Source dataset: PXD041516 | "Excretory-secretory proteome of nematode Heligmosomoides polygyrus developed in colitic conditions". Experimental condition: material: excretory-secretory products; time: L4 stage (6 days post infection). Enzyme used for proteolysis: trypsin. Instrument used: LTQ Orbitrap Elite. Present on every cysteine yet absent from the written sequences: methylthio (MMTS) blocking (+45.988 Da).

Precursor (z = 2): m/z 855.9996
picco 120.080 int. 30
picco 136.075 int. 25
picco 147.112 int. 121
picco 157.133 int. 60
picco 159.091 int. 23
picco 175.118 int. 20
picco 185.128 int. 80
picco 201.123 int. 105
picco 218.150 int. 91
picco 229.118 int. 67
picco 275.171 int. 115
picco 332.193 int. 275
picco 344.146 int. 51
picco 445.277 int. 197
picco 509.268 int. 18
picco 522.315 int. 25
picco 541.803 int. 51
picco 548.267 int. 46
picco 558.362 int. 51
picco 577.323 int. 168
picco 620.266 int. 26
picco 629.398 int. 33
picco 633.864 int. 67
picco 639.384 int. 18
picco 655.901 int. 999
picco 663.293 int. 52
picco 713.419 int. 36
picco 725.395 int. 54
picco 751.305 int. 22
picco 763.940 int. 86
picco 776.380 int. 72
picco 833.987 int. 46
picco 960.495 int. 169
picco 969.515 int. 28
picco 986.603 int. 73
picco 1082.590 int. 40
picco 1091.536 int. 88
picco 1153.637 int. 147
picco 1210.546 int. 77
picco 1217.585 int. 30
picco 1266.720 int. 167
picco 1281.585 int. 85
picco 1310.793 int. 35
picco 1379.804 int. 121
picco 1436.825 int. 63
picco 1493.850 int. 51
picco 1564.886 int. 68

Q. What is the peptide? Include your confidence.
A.
* ALTDPARPFLAILGGAK (confident, 99%)

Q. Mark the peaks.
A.
| m/z | ion |
|---|---|
| 120.080 | Imm-F |
| 147.112 | y1 |
| 157.133 | a2 |
| 185.128 | b2 |
| 201.123 | y2-NH3 |
| 218.150 | y2 |
| 275.171 | y3 |
| 332.193 | y4 |
| 445.277 | y5 |
| 541.803 | b10^2 |
| 558.362 | y6 |
| 577.323 | b11^2 |
| 629.398 | y7 |
| 633.864 | b12^2 |
| 655.901 | y13^2 |
| 713.419 | y14^2 |
| 725.395 | b7 |
| 763.940 | y15^2 |
| 969.515 | b9 |
| 986.603 | y10 |
| 1082.590 | b10 |
| 1153.637 | b11 |
| 1266.720 | b12 |
| 1310.793 | y13 |
| 1379.804 | b13 |
| 1436.825 | b14 |
| 1493.850 | b15 |
| 1564.886 | b16 |